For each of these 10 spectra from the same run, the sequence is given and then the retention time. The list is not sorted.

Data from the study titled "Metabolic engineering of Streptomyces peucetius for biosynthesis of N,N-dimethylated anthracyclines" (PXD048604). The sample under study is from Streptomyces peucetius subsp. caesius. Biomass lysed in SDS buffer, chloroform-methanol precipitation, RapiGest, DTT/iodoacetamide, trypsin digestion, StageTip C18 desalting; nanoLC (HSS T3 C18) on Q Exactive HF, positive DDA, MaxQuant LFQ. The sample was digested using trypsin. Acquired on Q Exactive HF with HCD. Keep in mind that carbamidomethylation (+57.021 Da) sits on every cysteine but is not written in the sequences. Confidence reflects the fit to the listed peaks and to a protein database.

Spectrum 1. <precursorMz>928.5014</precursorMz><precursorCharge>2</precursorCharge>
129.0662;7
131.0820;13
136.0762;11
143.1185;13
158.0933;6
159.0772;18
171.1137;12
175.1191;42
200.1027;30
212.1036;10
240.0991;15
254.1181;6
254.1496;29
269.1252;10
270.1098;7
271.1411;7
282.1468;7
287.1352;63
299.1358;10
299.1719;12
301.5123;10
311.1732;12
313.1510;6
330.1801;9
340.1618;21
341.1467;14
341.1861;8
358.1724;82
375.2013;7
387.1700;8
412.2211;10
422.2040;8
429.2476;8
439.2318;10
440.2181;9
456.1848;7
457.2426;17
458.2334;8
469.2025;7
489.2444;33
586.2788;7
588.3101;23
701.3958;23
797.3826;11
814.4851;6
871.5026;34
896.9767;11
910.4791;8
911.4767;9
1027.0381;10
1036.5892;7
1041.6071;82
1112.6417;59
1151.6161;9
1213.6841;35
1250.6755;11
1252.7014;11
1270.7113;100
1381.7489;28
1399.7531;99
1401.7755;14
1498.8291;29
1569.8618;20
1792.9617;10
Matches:
1) SAQAVEGTALGGLLVNAER - 0.99
Peak identities:
175.1191  y1 +R
375.2013  y3 +AE
489.2444  y4 +N
588.3101  y5 +V
701.3958  y6 +L
814.4851  y7 +L
871.5026  y8 +G
1041.6071  y10 +LG
1112.6417  y11 +A
1213.6841  y12 +T
1270.7113  y13 +G
1399.7531  y14 +E
1498.8291  y15 +V
1569.8618  y16 +A
159.0772  b2 +SA
287.1352  b3 +Q
358.1724  b4 +A
457.2426  b5 +V
586.2788  b6 +E
158.0933  y1-NH3
1252.7014  y13-H2O
1381.7489  y14-H2O
269.1252  b3-H2O
270.1098  b3-NH3
340.1618  b4-H2O
341.1467  b4-NH3
439.2318  b5-H2O
440.2181  b5-NH3
797.3826  b9-H2O
1250.6755  b14-H2O
131.0820  a2
330.1801  a4
429.2476  a5
143.1185  AV-CO internal
171.1137  AV internal
200.1027  AQ internal
271.1411  AQA internal
299.1719  QAV internal
Recorded at 55.0 min

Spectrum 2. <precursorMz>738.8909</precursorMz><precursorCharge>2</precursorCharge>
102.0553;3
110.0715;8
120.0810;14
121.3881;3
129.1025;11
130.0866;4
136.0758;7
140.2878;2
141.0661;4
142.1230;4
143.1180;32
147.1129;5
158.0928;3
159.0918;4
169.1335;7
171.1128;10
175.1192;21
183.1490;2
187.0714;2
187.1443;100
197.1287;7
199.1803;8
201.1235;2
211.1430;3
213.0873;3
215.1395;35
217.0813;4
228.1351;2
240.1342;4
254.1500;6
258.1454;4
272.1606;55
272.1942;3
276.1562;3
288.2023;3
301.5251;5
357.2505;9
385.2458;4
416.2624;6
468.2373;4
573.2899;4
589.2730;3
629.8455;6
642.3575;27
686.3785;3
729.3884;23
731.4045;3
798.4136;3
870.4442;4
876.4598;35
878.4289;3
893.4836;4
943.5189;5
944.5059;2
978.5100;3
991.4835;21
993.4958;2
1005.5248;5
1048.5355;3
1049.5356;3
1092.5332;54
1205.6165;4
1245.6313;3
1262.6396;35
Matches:
1) TIGITDFSPEQIR - 0.99
Peak identities:
175.1192  y1 +R
288.2023  y2 +I
416.2624  y3 +Q
642.3575  y5 +PE
729.3884  y6 +S
876.4598  y7 +F
991.4835  y8 +D
1092.5332  y9 +T
1205.6165  y10 +I
1262.6396  y11 +G
215.1395  b2 +TI
272.1606  b3 +G
385.2458  b4 +I
158.0928  y1-NH3
197.1287  b2-H2O
254.1500  b3-H2O
187.1443  a2
357.2505  a4
143.1180  IG-CO internal
171.1128  IG internal
217.0813  TD internal
102.0553  immonium E
120.0810  immonium F
Recorded at 51.4 min

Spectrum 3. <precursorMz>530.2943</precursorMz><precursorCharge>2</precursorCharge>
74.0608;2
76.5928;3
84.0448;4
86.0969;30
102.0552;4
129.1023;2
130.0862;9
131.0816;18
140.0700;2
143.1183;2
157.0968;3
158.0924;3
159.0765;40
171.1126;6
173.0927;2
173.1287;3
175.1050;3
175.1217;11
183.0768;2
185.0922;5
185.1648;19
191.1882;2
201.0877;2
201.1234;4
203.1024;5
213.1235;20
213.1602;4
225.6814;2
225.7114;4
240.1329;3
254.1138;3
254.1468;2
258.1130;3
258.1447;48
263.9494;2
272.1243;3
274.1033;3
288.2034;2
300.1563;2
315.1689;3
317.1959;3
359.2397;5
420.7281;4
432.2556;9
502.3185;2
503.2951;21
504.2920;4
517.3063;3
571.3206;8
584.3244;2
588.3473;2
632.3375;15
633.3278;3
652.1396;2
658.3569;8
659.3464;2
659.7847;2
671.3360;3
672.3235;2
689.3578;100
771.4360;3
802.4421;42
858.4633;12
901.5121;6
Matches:
1) SAVIGEAGSLR - 0.99
Peak identities:
175.1217  y1 +R
288.2034  y2 +L
432.2556  y4 +GS
503.2951  y5 +A
632.3375  y6 +E
689.3578  y7 +G
802.4421  y8 +I
901.5121  y9 +V
159.0765  b2 +SA
258.1447  b3 +V
158.0924  y1-NH3
240.1329  b3-H2O
131.0816  a2
143.1183  AV-CO internal
171.1126  AV internal
173.1287  SL-CO internal
185.1648  VI-CO internal
201.1234  SL internal
213.1602  VI internal
84.0448  immonium E-H2O
86.0969  immonium L/I
102.0552  immonium E
Another precursor seems to contribute: EAVATGDVEQATVAAR (3+), giving b2 201.0877, b3 300.1563, y3 317.1959, y5 517.3063, y6 588.3473
Recorded at 31.6 min

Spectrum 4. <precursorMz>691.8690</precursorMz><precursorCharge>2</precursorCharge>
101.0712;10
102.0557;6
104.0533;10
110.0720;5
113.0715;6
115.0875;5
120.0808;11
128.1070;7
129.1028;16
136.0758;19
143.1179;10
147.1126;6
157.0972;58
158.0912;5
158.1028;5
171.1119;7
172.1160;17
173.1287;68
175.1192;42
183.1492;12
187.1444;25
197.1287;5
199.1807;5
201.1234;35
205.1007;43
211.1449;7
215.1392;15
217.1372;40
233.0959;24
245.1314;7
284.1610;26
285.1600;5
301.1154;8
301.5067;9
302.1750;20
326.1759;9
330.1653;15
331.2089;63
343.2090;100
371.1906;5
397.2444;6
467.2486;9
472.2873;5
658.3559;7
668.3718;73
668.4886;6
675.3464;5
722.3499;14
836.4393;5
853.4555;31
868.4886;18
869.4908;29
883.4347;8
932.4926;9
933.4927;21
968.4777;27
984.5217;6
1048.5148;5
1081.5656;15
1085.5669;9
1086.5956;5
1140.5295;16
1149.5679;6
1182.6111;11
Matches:
1) SITLDGQPLDPAR - 0.99
Peak identities:
175.1192  y1 +R
343.2090  y3 +PA
668.3718  y6 +PLD
853.4555  y8 +GQ
968.4777  y9 +D
1081.5656  y10 +L
1182.6111  y11 +T
201.1234  b2 +SI
302.1750  b3 +T
158.0912  y1-NH3
284.1610  b3-H2O
397.2444  b4-H2O
173.1287  a2
183.1492  PL-CO internal
187.1444  IT-CO internal
197.1287  IT-H2O internal
211.1449  PL internal
215.1392  IT internal
301.1154  DGQ internal
330.1653  TLD internal
101.0712  immonium Q
Recorded at 42.3 min

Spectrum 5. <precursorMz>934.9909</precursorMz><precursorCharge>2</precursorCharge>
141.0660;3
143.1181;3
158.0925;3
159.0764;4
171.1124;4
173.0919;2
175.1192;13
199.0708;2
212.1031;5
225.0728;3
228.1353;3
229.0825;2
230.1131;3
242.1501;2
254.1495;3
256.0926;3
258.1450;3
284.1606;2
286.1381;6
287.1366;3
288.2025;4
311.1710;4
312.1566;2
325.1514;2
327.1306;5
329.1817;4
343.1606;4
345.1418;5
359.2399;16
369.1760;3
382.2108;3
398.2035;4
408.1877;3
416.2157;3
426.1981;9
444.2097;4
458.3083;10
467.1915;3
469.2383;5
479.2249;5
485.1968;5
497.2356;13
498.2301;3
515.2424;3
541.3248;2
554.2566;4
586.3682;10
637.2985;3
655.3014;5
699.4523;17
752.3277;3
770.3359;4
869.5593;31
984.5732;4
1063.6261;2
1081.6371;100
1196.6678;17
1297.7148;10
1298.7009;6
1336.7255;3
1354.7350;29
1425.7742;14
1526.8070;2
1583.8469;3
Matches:
1) DGLGTAGTDPDGILQVAIR - 0.99
Peak identities:
175.1192  y1 +R
288.2025  y2 +I
359.2399  y3 +A
458.3083  y4 +V
586.3682  y5 +Q
699.4523  y6 +L
869.5593  y8 +GI
984.5732  y9 +D
1081.6371  y10 +P
541.3248  y10^2
1196.6678  y11 +D
1297.7148  y12 +T
1354.7350  y13 +G
1425.7742  y14 +A
1526.8070  y15 +T
1583.8469  y16 +G
286.1381  b3 +DGL
343.1606  b4 +G
444.2097  b5 +T
515.2424  b6 +A
158.0925  y1-NH3
1063.6261  y10-H2O
1336.7255  y13-H2O
325.1514  b4-H2O
426.1981  b5-H2O
497.2356  b6-H2O
554.2566  b7-H2O
655.3014  b8-H2O
770.3359  b9-H2O
258.1450  a3
416.2157  a5
141.0660  GT-H2O internal
143.1181  GL-CO internal
159.0764  GT internal
171.1124  GL internal
173.0919  TA internal
212.1031  GTA-H2O internal
228.1353  QV internal
230.1131  GTA internal
242.1501  LQ internal
287.1366  GTAG internal
329.1817  GLGT internal
345.1418  AGTD internal
Recorded at 58.6 min

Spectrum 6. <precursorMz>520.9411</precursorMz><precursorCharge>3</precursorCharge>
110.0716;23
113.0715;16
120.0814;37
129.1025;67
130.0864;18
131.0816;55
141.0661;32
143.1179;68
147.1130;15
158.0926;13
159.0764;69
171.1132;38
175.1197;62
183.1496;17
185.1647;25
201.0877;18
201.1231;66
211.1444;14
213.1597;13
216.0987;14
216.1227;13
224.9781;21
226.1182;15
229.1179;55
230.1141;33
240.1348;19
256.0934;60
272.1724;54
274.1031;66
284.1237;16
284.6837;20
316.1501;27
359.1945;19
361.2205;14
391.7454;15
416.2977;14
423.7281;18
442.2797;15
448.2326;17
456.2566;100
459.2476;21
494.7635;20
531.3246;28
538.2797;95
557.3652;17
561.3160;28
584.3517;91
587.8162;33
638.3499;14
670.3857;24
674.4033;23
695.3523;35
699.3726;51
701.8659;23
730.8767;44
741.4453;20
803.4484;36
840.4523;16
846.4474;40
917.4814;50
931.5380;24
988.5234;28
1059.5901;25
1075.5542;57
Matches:
1) ASDLVSAAFDKPSPR - 0.99
Peak identities:
175.1197  y1 +R
272.1724  y2 +P
456.2566  y4 +PS
584.3517  y5 +K
699.3726  y6 +D
846.4474  y7 +F
423.7281  y7^2
917.4814  y8 +A
459.2476  y8^2
988.5234  y9 +A
494.7635  y9^2
1075.5542  y10 +S
538.2797  y10^2
587.8162  y11^2 +V
701.8659  y13^2 +DL
159.0764  b2 +AS
274.1031  b3 +D
158.0926  y1-NH3
141.0661  b2-H2O
256.0934  b3-H2O
131.0816  a2
185.1647  LV-CO internal
201.1231  DL-CO internal
213.1597  LV internal
229.1179  DL internal
230.1141  SAA internal
316.1501  SDL internal
120.0814  immonium F
Recorded at 38.2 min

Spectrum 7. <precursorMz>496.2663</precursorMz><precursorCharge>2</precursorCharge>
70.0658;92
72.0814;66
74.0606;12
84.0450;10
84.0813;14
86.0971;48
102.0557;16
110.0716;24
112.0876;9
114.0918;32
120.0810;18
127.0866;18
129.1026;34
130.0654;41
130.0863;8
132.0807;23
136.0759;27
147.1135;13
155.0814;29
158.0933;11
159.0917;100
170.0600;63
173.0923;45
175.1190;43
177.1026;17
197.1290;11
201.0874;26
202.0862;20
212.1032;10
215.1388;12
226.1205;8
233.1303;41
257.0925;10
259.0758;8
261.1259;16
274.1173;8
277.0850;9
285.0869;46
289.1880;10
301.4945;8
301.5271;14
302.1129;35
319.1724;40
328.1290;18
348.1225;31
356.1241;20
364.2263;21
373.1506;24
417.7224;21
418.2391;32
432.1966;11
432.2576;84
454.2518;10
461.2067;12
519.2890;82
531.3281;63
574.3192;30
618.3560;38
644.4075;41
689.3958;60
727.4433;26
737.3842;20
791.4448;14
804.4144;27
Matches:
1) [Acetyl]-M[Oxidation]SALIDKR - 0.99
Peak identities:
175.1190  y1 +R
418.2391  y3 +DK
531.3281  y4 +I
644.4075  y5 +L
277.0850  b2 +[Acetyl]-M[Oxidation]S
348.1225  b3 +A
461.2067  b4 +L
158.0933  y1-NH3
259.0758  b2-H2O
84.0813  immonium K-NH3
86.0971  immonium L/I
112.0876  immonium R-NH3
Another precursor seems to contribute: WDAVTGSVR (2+), giving b2 302.1129, b3 373.1506, y5 519.2890, y6 618.3560, y7 689.3958
Recorded at 31.6 min

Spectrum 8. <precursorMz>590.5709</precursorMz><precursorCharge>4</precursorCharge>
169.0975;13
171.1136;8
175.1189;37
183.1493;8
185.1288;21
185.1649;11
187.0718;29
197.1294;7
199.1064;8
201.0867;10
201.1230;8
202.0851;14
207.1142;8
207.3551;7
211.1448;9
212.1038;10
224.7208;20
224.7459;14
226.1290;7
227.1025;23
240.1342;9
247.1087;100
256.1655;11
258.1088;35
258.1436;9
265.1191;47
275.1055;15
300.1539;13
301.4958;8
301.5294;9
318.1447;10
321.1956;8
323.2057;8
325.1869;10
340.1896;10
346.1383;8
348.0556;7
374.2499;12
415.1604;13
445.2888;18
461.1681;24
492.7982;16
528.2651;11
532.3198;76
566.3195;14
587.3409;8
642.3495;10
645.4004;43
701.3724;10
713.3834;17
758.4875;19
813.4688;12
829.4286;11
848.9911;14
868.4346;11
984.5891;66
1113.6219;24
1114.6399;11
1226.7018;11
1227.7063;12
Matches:
1) EYADALAAAEKLEPELLSAAKR - 0.99
Peak identities:
175.1189  y1 +R
374.2499  y3 +AK
445.2888  y4 +A
532.3198  y5 +S
645.4004  y6 +L
323.2057  y6^2
758.4875  y7 +L
984.5891  y9 +PE
492.7982  y9^2
1113.6219  y10 +E
1226.7018  y11 +L
813.4688  y15^2
848.9911  y16^2 +A
566.3195  y16^3
275.1055  b2-H2O
346.1383  b3-H2O
461.1681  b4-H2O
265.1191  a2
185.1288  AL internal
187.0718  AD internal
199.1064  EP-CO internal
201.0867  AE internal
201.1230  LS internal
227.1025  EP internal
240.1342  EK-H2O internal
256.1655  ALA internal
258.1088  ADA internal
258.1436  EK internal
300.1539  DAL internal
1227.7063  y11 iso1
Recorded at 61.5 min

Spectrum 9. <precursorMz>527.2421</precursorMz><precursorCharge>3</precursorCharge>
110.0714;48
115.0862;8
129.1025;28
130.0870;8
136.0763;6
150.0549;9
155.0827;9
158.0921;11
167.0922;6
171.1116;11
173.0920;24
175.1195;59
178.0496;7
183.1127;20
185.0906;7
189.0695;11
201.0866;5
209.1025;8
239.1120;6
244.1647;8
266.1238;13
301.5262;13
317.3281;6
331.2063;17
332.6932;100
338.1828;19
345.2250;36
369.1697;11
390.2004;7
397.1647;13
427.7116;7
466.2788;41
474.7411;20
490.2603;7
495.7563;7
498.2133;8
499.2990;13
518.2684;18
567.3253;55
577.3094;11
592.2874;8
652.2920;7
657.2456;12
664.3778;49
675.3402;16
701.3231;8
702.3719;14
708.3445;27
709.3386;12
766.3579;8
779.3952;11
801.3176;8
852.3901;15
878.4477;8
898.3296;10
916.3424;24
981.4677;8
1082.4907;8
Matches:
1) MGAHTTSDDPTKYR - 0.90
Peak identities:
175.1195  y1 +R
338.1828  y2 +Y
466.2788  y3 +K
567.3253  y4 +T
664.3778  y5 +P
332.6932  y5^2
779.3952  y6 +D
390.2004  y6^2
981.4677  y8 +SD
592.2874  y10^2 +TT
189.0695  b2 +MG
397.1647  b4 +AH
498.2133  b5 +T
801.3176  b8 +TSD
916.3424  b9 +D
158.0921  y1-NH3
652.2920  y11-NH3^2
898.3296  b9-H2O
369.1697  a4
209.1025  AH internal
239.1120  HT internal
266.1238  GAH internal
110.0714  immonium H
136.0763  immonium Y
Recorded at 19.7 min

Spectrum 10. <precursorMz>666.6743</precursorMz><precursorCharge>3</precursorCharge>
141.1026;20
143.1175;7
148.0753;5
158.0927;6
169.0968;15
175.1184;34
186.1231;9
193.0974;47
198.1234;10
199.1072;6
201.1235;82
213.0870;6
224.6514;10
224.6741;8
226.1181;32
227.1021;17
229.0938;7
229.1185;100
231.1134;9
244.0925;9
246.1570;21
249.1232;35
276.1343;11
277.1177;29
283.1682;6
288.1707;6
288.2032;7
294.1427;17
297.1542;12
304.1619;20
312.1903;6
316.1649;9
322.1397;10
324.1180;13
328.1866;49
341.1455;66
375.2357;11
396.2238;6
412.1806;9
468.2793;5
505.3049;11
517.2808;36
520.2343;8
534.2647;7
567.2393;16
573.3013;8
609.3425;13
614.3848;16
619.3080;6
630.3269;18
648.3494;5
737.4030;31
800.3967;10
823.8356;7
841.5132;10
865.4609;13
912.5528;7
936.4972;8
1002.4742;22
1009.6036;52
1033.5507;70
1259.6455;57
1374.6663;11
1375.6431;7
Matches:
1) DLVAPQDPEPAQAGPHSLR - 0.99
Peak identities:
175.1184  y1 +R
288.2032  y2 +L
375.2357  y3 +S
609.3425  y5 +PH
737.4030  y7 +AG
865.4609  y8 +Q
936.4972  y9 +A
1033.5507  y10 +P
517.2808  y10^2
1259.6455  y12 +PE
630.3269  y12^2
1374.6663  y13 +D
800.3967  y15^2 +PQ
229.1185  b2 +DL
328.1866  b3 +V
158.0927  y1-NH3
648.3494  y6-H2O
201.1235  a2
141.1026  AP-CO internal
169.0968  AP internal
198.1234  PQ-CO internal
199.1072  PE-CO internal
213.0870  DP internal
226.1181  PQ internal
227.1021  PE internal
244.0925  QD internal
297.1542  APQ internal
341.1455  PQD internal
396.2238  VAPQ internal
412.1806  APQD internal
567.2393  PQDPE internal
Recorded at 34.5 min